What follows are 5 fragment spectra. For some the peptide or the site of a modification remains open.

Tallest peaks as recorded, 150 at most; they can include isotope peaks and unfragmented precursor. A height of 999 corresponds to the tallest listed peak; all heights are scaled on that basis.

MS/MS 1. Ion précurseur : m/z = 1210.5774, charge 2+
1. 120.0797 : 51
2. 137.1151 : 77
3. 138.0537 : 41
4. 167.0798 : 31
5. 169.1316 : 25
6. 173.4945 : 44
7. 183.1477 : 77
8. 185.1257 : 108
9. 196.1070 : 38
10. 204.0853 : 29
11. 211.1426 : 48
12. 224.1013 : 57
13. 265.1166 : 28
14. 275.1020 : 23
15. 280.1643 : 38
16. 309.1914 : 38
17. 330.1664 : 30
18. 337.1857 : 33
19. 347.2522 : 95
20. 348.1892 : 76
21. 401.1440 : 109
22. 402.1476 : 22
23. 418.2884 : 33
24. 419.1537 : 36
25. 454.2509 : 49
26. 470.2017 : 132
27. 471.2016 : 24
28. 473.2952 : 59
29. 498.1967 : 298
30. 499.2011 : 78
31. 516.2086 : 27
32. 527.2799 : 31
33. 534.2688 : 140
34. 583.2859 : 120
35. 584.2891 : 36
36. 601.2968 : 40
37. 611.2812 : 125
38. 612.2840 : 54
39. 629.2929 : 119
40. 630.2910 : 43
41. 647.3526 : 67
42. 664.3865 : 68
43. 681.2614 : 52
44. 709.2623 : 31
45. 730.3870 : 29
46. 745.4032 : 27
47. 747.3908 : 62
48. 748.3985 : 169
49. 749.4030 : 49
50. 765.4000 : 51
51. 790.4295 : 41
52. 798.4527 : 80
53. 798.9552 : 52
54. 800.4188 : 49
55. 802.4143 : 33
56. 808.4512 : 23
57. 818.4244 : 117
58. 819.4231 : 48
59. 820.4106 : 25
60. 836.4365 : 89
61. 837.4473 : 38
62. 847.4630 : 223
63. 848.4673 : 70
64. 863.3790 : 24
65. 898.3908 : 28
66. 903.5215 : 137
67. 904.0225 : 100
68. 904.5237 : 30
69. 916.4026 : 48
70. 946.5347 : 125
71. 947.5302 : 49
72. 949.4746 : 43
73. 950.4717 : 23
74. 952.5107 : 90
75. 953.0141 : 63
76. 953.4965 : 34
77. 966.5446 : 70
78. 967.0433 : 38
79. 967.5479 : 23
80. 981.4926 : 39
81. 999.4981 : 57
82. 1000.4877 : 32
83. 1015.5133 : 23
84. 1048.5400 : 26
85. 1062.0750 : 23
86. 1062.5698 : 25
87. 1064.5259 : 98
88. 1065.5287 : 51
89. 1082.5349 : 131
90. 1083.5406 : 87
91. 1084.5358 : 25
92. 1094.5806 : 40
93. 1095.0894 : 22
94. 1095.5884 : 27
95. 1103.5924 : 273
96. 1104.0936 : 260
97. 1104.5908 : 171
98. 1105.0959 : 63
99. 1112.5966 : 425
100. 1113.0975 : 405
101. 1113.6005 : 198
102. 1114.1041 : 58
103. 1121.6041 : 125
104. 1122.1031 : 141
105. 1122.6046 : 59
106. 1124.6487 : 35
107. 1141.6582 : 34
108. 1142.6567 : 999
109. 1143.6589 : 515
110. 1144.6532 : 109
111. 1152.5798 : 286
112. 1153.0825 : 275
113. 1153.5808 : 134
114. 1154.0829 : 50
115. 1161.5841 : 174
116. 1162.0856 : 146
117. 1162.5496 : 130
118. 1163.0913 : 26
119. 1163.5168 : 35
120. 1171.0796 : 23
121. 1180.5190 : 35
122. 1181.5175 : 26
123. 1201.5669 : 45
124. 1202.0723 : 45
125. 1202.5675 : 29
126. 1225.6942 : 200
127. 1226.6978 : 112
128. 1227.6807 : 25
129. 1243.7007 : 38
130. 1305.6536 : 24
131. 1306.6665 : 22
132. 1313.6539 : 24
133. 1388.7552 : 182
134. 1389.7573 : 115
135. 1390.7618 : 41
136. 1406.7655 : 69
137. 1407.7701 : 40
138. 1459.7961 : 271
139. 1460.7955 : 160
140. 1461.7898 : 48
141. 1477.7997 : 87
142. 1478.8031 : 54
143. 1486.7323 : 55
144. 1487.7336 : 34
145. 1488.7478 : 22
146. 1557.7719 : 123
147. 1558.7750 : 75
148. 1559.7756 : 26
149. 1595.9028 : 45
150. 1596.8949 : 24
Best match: EYGS[Phospho]PLK[Label:13C(6)15N(2)]AYT[Phospho]PVVVTLWYR[Label:13C(6)15N(4)], 0.99
PTMs: phosphorylation on S4, a heavy SILAC label on K7, phosphorylation on T10 and a heavy SILAC label on R19
Theoretical neutral mass: 2419.1385 Da
Taxon: Homo sapiens
Neutral mass: 2419.140 Da
Peak labels:
185.1257  y1
348.1892  y2
534.2688  y3
647.3526  y4
748.3985  y5
847.4630  y6
946.5347  y7
1142.6567  y9
1486.7323  y11
1557.7719  y12
952.5107  y15++
1064.5259  y17++
863.3790  b7
730.3870  y5-H2O
1124.6487  y9-H2O
1225.6942  y10-H3PO4
1305.6536  y10-H2O
1388.7552  y11-H3PO4
1459.7961  y12-H3PO4
1595.9028  y13-H3PO4
798.4527  y13-H3PO4++
903.5215  y15-H3PO4++
275.1020  b2-H2O
419.1537  b4-H3PO4
516.2086  b5-H3PO4
629.2929  b6-H3PO4
709.2623  b6-H2O
765.4000  b7-H3PO4
836.4365  b8-H3PO4
916.4026  b8-H2O
999.4981  b9-H3PO4
1180.5190  b10-H3PO4
265.1166  a2
1161.5841  p-H3PO4++
1201.5669  p-H2O++
183.1477  int. PL-CO
211.1426  int. PL
347.2522  int. PLK[Label:13C(6)15N(2)]
418.2884  int. PLK[Label:13C(6)15N(2)]A
630.2910  b6-H3PO4 M+1
749.4030  y5 M+1
798.9552  y13-H3PO4++ M+1
837.4473  b8-H3PO4 M+1
848.4673  y6 M+1
904.0225  y15-H3PO4++ M+1
904.5237  y15-H3PO4++ M+2
947.5302  y7 M+1
953.0141  y15++ M+1
1000.4877  b9-H3PO4 M+1
1143.6589  y9 M+1
1144.6532  y9 M+2
1162.0856  p-H3PO4++ M+1
1181.5175  b10-H3PO4 M+1
1202.0723  p-H2O++ M+1
1202.5675  p-H2O++ M+2
1226.6978  y10-H3PO4 M+1
1227.6807  y10-H3PO4 M+2
1306.6665  y10-H2O M+1
1389.7573  y11-H3PO4 M+1
1390.7618  y11-H3PO4 M+2
1460.7955  y12-H3PO4 M+1
1461.7898  y12-H3PO4 M+2
1487.7336  y11 M+1
1488.7478  y11 M+2
1558.7750  y12 M+1
1559.7756  y12 M+2
1596.8949  y13-H3PO4 M+1

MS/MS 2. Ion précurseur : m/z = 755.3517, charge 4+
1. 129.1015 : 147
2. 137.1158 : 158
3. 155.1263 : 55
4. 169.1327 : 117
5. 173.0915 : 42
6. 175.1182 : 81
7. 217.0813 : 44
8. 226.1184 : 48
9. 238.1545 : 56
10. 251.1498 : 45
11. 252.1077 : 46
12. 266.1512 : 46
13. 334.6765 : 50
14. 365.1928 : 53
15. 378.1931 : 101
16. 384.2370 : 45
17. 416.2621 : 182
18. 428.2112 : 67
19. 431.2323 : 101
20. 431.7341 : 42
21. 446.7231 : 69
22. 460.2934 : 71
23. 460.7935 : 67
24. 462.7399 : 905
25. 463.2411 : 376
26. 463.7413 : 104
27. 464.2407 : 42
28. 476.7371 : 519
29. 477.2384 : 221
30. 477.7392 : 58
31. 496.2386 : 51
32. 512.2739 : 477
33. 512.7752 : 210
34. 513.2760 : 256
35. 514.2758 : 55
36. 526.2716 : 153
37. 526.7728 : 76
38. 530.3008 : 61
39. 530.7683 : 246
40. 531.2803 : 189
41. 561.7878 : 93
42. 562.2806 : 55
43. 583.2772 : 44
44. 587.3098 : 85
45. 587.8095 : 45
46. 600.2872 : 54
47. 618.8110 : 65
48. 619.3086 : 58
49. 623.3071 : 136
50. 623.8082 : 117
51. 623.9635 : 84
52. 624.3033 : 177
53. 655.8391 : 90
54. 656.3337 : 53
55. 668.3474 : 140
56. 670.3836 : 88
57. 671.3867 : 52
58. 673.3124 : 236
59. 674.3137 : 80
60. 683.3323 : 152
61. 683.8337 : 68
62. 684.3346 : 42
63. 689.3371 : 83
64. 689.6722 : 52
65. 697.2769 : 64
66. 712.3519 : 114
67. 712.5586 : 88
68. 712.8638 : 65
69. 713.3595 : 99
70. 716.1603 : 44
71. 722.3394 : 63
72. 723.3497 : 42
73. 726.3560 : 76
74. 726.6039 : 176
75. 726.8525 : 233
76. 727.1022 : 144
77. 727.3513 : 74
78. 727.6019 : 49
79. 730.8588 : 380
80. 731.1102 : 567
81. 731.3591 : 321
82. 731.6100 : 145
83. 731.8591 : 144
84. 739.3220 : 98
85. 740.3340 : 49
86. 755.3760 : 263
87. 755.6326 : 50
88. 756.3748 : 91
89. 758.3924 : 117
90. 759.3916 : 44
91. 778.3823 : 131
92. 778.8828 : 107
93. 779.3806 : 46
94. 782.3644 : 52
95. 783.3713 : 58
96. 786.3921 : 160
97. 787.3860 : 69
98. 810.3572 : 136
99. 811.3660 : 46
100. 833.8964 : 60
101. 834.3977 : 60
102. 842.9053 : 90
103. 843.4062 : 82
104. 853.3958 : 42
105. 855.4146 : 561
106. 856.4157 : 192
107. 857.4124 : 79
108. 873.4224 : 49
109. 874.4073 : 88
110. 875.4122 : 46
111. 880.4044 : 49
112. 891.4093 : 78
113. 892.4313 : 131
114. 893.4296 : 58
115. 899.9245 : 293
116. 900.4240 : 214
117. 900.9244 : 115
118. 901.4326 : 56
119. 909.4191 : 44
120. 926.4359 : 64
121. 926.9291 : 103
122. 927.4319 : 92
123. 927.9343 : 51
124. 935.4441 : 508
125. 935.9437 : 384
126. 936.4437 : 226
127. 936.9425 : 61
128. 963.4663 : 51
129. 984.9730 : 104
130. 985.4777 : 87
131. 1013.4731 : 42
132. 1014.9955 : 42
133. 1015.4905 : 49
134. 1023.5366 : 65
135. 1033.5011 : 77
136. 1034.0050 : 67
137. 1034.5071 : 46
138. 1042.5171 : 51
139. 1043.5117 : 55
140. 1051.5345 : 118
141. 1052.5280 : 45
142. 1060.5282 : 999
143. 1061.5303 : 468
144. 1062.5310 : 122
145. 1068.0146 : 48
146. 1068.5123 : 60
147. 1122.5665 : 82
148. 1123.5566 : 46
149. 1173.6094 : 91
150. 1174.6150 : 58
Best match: RLNEC[Carbamidomethyl]IS[Phospho]PVANEMNHLPAHSHDLQR, 0.99
PTMs: carbamidomethylation on C5 and phosphorylation on S7
Theoretical neutral mass: 3017.3750 Da
Taxon: Homo sapiens
Neutral mass: 3017.378 Da
Peak labels:
175.1182  y1
416.2621  y3
266.1512  y4++
668.3474  y5
334.6765  y5++
378.1931  y6++
892.4313  y7
446.7231  y7++
963.4663  y8
1060.5282  y9
530.7683  y9++
1173.6094  y10
587.3098  y10++
655.8391  y11++
712.8638  y12++
778.3823  y13++
842.9053  y14++
899.9245  y15++
600.2872  y15+++
935.4441  y16++
623.9635  y16+++
984.9730  y17++
1033.5011  y18++
689.3371  y18+++
384.2370  b3
673.3124  b5
786.3921  b6
513.2760  y4-H2O
1042.5171  y9-H2O
1043.5117  y9-NH3
833.8964  y14-H2O++
891.4093  y15-NH3++
926.4359  y16-H2O++
926.9291  y16-NH3++
1068.0146  y19-H3PO4++
855.4146  b7-H3PO4
428.2112  b7-H3PO4++
476.7371  b8-H3PO4++
1051.5345  b9-H3PO4
526.2716  b9-H3PO4++
1122.5665  b10-H3PO4
561.7878  b10-H3PO4++
618.8110  b11-H3PO4++
683.3323  b12-H3PO4++
1014.9955  b18-H3PO4++
758.3924  a6
730.8588  p-H3PO4++++
251.1498  int. HL
252.1077  int. NH
365.1928  int. NHL
496.2386  int. MNHL
477.2384  b8-H3PO4++ M+1
477.7392  b8-H3PO4++ M+2
514.2758  y4-H2O M+1
526.7728  b9-H3PO4++ M+1
562.2806  b10-H3PO4++ M+1
587.8095  y10++ M+1
619.3086  b11-H3PO4++ M+1
624.3033  y16+++ M+1
656.3337  y11++ M+1
674.3137  b5 M+1
683.8337  b12-H3PO4++ M+1
684.3346  b12-H3PO4++ M+2
689.6722  y18+++ M+1
713.3595  y12++ M+1
731.1102  p-H3PO4++++ M+1
731.3591  p-H3PO4++++ M+2
731.6100  p-H3PO4++++ M+3
759.3916  a6 M+1
778.8828  y13++ M+1
779.3806  y13++ M+2
787.3860  b6 M+1
834.3977  y14-H2O++ M+1
843.4062  y14++ M+1
856.4157  b7-H3PO4 M+1
857.4124  b7-H3PO4 M+2
893.4296  y7 M+1
900.4240  y15++ M+1
900.9244  y15++ M+2
901.4326  y15++ M+3
927.4319  y16-NH3++ M+1
927.9343  y16-NH3++ M+2
935.9437  y16++ M+1
936.4437  y16++ M+2
936.9425  y16++ M+3
985.4777  y17++ M+1
1015.4905  b18-H3PO4++ M+1
1034.0050  y18++ M+1
1034.5071  y18++ M+2
1052.5280  b9-H3PO4 M+1
1061.5303  y9 M+1
1062.5310  y9 M+2
1068.5123  y19-H3PO4++ M+1
1123.5566  b10-H3PO4 M+1
1174.6150  y10 M+1

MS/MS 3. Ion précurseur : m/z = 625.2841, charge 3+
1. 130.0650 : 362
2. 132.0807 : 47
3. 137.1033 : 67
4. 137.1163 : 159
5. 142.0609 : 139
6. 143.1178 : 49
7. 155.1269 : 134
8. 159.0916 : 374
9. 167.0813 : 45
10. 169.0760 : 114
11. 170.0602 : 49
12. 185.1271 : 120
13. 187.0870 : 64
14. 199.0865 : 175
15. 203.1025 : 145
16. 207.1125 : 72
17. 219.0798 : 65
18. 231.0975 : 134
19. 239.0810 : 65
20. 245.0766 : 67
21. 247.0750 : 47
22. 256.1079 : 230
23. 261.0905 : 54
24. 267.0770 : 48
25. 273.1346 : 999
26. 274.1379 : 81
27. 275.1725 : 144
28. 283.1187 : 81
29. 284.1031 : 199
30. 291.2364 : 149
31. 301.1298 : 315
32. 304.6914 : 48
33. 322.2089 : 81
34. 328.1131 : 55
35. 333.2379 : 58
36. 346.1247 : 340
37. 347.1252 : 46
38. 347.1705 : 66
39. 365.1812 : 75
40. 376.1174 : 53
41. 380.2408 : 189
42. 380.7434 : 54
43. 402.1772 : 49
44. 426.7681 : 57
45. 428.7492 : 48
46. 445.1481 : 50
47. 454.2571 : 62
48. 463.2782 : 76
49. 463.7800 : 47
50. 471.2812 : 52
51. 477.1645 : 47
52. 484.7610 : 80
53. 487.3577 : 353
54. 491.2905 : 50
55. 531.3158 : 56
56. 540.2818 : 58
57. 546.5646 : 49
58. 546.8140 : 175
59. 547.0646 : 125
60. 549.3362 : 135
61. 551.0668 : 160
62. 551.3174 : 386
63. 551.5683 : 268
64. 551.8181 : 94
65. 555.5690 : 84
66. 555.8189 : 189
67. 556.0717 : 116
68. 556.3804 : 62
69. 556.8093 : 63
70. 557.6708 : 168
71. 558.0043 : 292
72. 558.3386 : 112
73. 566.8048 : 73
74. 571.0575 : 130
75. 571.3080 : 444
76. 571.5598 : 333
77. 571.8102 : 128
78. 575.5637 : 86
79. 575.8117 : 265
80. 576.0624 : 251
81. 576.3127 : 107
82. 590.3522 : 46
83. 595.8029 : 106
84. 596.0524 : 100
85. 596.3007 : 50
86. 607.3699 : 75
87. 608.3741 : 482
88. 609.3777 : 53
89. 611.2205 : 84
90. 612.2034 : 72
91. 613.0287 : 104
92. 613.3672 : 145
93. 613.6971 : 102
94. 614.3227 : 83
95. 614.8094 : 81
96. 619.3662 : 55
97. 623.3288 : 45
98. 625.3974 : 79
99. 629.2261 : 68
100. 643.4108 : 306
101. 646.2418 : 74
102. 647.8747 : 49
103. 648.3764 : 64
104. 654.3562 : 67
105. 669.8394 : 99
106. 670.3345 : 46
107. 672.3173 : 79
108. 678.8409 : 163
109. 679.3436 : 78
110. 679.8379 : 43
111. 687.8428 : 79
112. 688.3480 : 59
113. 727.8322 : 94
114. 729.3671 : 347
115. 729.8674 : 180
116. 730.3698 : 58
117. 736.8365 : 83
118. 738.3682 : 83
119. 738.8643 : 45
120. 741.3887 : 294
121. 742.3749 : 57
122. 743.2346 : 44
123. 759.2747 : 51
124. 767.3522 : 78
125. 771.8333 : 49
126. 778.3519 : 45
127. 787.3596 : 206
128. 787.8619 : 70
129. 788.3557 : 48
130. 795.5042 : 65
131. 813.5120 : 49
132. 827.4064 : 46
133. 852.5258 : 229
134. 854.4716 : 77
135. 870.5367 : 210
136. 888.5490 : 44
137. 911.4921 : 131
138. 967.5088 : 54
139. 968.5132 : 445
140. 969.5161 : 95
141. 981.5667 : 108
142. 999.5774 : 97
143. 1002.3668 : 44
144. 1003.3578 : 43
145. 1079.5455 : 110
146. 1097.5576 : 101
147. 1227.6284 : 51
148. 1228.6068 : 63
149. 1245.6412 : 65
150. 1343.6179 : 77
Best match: NWTEDMEGGISS[Phospho]PVK[Label:13C(6)15N(2)]K[Label:13C(6)15N(2)], 0.98
PTMs: phosphorylation on S12, a heavy SILAC label on K15 and a heavy SILAC label on K16
Theoretical neutral mass: 1872.8300 Da
Taxon: Homo sapiens
Neutral mass: 1872.830 Da
Peak labels:
155.1269  y1
291.2364  y2
487.3577  y4
654.3562  y5
741.3887  y6
854.4716  y7
911.4921  y8
968.5132  y9
484.7610  y9++
1097.5576  y10
1228.6068  y11
1343.6179  y12
672.3173  y12++
736.8365  y13++
787.3596  y14++
301.1298  b2
402.1772  b3
646.2418  b5
137.1163  y1-H2O
556.3804  y5-H3PO4
643.4108  y6-H3PO4
322.2089  y6-H3PO4++
813.5120  y8-H3PO4
870.5367  y9-H3PO4
999.5774  y10-H3PO4
1079.5455  y10-H2O
540.2818  y10-H2O++
1245.6412  y12-H3PO4
623.3288  y12-H3PO4++
687.8428  y13-H3PO4++
727.8322  y13-H2O++
738.3682  y14-H3PO4++
778.3519  y14-H2O++
283.1187  b2-H2O
284.1031  b2-NH3
629.2261  b5-NH3
759.2747  b6-H2O
1002.3668  b9-H2O
273.1346  a2
328.1131  int. TED-H2O
333.2379  int. PVK[Label:13C(6)15N(2)]
346.1247  int. TED
376.1174  int. EDM
477.1645  int. TEDM
159.0916  immonium W
274.1379  a2 M+1
347.1252  int. TED M+1
688.3480  y13-H3PO4++ M+1
738.8643  y14-H3PO4++ M+1
787.8619  y14++ M+1
788.3557  y14++ M+2
969.5161  y9 M+1
1003.3578  b9-H2O M+1

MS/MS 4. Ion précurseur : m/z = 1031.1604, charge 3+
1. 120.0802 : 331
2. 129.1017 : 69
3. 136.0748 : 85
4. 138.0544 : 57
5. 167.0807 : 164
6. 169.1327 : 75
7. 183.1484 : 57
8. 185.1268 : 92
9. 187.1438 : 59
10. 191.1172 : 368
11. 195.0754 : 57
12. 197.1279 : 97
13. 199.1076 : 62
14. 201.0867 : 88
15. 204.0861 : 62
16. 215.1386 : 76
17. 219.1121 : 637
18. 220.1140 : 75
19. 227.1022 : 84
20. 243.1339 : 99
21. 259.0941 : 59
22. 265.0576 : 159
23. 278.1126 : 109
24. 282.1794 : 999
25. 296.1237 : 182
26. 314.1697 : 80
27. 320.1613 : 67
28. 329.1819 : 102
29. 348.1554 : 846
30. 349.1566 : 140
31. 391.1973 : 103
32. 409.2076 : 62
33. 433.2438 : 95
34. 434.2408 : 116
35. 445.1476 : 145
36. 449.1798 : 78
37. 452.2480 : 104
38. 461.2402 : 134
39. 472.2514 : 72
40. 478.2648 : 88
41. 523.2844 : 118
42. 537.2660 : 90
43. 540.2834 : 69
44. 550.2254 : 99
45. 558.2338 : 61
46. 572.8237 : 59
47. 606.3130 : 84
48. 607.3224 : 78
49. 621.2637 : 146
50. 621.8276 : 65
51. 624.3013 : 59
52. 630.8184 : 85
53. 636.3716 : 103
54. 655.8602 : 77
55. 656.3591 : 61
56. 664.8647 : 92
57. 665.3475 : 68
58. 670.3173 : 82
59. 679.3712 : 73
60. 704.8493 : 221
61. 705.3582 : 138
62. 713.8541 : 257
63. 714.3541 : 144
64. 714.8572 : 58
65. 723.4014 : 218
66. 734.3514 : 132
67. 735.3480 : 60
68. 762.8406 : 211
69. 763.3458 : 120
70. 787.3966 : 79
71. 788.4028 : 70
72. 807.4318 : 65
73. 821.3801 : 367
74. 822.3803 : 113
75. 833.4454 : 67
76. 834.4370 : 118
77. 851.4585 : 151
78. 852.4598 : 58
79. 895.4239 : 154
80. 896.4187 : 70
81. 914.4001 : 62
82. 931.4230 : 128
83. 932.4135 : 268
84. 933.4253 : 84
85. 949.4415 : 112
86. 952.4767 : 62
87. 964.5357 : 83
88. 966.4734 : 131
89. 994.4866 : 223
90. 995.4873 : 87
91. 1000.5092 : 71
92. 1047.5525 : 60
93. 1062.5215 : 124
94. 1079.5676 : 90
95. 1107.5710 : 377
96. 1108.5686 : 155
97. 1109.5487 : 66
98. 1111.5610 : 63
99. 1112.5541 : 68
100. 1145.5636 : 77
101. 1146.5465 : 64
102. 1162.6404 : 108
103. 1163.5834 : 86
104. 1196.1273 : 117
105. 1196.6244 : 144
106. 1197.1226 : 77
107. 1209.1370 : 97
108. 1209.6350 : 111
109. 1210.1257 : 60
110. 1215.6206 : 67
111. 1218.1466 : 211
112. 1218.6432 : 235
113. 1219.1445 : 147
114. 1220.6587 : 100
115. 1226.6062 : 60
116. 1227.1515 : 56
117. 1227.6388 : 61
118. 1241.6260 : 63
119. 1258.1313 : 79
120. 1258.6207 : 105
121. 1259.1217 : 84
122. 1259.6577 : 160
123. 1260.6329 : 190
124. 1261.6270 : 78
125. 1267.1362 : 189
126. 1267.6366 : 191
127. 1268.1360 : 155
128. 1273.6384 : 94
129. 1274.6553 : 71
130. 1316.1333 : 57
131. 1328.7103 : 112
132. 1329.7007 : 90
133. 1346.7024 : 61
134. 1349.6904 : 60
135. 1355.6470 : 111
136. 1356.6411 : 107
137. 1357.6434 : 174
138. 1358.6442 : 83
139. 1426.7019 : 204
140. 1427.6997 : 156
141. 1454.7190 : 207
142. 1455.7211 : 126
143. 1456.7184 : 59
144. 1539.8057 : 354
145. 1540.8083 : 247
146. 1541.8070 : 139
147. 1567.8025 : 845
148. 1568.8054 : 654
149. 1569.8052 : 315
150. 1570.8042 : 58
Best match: FAELPEFR[Label:13C(6)15N(4)]PEEVLPS[Phospho]PTLQSLATS[Phospho]PR[Label:13C(6)15N(4)], 0.98
PTMs: a heavy SILAC label on R8, phosphorylation on S15, phosphorylation on S24 and a heavy SILAC label on R26
Theoretical neutral mass: 3090.4619 Da
Taxon: Homo sapiens
Neutral mass: 3090.459 Da
Peak labels:
185.1268  y1
282.1794  y2
449.1798  y3
550.2254  y4
621.2637  y5
734.3514  y6
821.3801  y7
949.4415  y8
1062.5215  y9
1163.5834  y10
1260.6329  y11
630.8184  y11++
762.8406  y13++
1316.1333  y22++
219.1121  b2
348.1554  b3
461.2402  b4
1000.5092  b8
1226.6062  b10
1355.6470  b11
1454.7190  b12
1567.8025  b13
452.2480  y4-H3PO4
523.2844  y5-H3PO4
636.3716  y6-H3PO4
723.4014  y7-H3PO4
851.4585  y8-H3PO4
931.4230  y8-H2O
932.4135  y8-NH3
964.5357  y9-H3PO4
1145.5636  y10-H2O
1146.5465  y10-NH3
1162.6404  y11-H3PO4
1426.7019  y13-H3PO4
713.8541  y13-H3PO4++
1267.1362  y22-H3PO4++
540.2834  b5-H2O
1079.5676  b9-H2O
191.1172  a2
320.1613  a3
433.2438  a4
1539.8057  a13
187.1438  int. TL-CO
197.1279  int. TL-H2O
199.1076  int. PT
201.0867  int. AE
215.1386  int. TL
227.1022  int. PE
243.1339  int. EL
259.0941  int. EE
265.0576  int. PS[Phospho]
314.1697  int. AEL
329.1819  int. LQS
665.3475  int. PEEVLP
120.0802  immonium F
220.1140  b2 M+1
349.1566  b3 M+1
714.3541  y13-H3PO4++ M+1
714.8572  y13-H3PO4++ M+2
735.3480  y6 M+1
763.3458  y13++ M+1
822.3803  y7 M+1
852.4598  y8-H3PO4 M+1
933.4253  y8-NH3 M+1
1261.6270  y11 M+1
1267.6366  y22-H3PO4++ M+1
1268.1360  y22-H3PO4++ M+2
1356.6411  b11 M+1
1357.6434  b11 M+2
1358.6442  b11 M+3
1427.6997  y13-H3PO4 M+1
1455.7211  b12 M+1
1456.7184  b12 M+2
1540.8083  a13 M+1
1541.8070  a13 M+2
1568.8054  b13 M+1
1569.8052  b13 M+2
1570.8042  b13 M+3

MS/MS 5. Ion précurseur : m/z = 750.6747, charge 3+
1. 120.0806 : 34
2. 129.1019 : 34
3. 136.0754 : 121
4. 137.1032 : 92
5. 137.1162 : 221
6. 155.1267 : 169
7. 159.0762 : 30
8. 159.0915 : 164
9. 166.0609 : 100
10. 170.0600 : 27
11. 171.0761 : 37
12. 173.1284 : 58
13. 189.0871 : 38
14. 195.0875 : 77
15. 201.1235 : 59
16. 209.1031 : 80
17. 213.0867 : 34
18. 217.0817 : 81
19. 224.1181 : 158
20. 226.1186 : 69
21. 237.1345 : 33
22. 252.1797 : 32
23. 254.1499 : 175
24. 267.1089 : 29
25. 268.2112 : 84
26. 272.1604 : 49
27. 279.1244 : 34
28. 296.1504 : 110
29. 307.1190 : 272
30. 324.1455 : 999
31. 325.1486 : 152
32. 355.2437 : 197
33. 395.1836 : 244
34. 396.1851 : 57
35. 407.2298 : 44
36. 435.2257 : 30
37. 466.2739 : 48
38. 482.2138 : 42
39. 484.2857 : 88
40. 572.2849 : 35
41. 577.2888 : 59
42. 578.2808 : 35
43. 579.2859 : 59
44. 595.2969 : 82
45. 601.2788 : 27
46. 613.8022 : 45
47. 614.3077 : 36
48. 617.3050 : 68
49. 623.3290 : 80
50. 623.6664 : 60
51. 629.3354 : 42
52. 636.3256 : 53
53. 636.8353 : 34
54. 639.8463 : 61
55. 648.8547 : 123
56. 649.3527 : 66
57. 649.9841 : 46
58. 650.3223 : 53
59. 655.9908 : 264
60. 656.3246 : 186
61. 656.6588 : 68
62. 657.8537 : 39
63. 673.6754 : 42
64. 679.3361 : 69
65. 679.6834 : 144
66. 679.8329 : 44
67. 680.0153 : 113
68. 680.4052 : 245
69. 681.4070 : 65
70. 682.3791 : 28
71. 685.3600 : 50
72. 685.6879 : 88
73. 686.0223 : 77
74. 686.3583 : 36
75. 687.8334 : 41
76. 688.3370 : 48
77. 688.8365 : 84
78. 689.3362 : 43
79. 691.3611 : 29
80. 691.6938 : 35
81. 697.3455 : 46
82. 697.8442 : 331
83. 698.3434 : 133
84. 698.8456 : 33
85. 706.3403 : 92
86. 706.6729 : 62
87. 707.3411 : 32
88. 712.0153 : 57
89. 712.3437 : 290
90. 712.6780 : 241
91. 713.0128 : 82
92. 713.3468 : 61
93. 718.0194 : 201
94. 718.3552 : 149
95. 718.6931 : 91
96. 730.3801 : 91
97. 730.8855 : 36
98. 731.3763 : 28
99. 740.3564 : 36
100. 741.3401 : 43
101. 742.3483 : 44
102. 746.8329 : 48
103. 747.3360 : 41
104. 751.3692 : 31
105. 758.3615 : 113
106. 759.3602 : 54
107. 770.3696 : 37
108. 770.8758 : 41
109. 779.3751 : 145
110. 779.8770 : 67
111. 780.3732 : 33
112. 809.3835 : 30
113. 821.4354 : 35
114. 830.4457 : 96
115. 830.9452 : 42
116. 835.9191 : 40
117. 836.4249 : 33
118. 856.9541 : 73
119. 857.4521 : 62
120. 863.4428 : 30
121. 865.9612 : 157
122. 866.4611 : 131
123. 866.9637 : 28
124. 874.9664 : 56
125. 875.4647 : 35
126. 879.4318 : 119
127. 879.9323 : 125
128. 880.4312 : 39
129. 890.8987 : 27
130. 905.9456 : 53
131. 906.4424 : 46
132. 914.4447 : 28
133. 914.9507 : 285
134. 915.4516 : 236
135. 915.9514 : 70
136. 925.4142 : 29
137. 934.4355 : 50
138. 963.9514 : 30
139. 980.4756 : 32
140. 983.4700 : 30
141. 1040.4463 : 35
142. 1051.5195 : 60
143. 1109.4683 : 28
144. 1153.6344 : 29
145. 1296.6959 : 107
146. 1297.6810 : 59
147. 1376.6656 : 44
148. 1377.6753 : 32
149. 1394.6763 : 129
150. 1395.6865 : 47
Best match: WHASLYPAS[Phospho]GR[Label:13C(6)15N(4)]SS[Phospho]PVESLK[Label:13C(6)15N(2)], 0.75; else WHASLYPAS[Phospho]GR[Label:13C(6)15N(4)]S[Phospho]SPVESLK[Label:13C(6)15N(2)], 0.15; else WHASLYPASGR[Label:13C(6)15N(4)]S[Phospho]S[Phospho]PVESLK[Label:13C(6)15N(2)], 0.10
The doubt is over which residue is modified.
Taxon: Homo sapiens
Neutral mass: 2249.002 Da
Peak labels for the leading candidate:
155.1267  y1
268.2112  y2
355.2437  y3
484.2857  y4
680.4052  y6
934.4355  y8
579.2859  y10++
746.8329  y13++
324.1455  b2
395.1836  b3
482.2138  b4
595.2969  b5
758.3615  b6
137.1162  y1-H2O
466.2739  y4-H2O
613.8022  y11-H3PO4++
1394.6763  y13-H3PO4
697.8442  y13-H3PO4++
779.3751  y14-H3PO4++
835.9191  y15-H3PO4++
879.4318  y16-H3PO4++
914.9507  y17-H3PO4++
983.4700  y18-H3PO4++
189.0871  b3-H2O++
577.2888  b5-H2O
740.3564  b6-H2O
296.1504  a2
718.0194  p-H3PO4+++
159.0762  int. AS
173.1284  int. SL-CO
201.1235  int. SL
209.1031  int. HA
217.0817  int. ES
254.1499  int. R[Label:13C(6)15N(4)]S
272.1604  int. ASL
435.2257  int. ASLY
136.0754  immonium Y
159.0915  immonium W
325.1486  b2 M+1
396.1851  b3 M+1
614.3077  y11-H3PO4++ M+1
681.4070  y6 M+1
698.3434  y13-H3PO4++ M+1
698.8456  y13-H3PO4++ M+2
718.3552  p-H3PO4+++ M+1
718.6931  p-H3PO4+++ M+2
747.3360  y13++ M+1
759.3602  b6 M+1
779.8770  y14-H3PO4++ M+1
780.3732  y14-H3PO4++ M+2
836.4249  y15-H3PO4++ M+1
879.9323  y16-H3PO4++ M+1
880.4312  y16-H3PO4++ M+2
915.4516  y17-H3PO4++ M+1
915.9514  y17-H3PO4++ M+2
1395.6865  y13-H3PO4 M+1

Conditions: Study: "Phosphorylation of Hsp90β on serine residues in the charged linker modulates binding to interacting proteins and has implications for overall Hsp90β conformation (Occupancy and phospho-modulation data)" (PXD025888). Species: Homo sapiens. Acquisition was done on Orbitrap Fusion.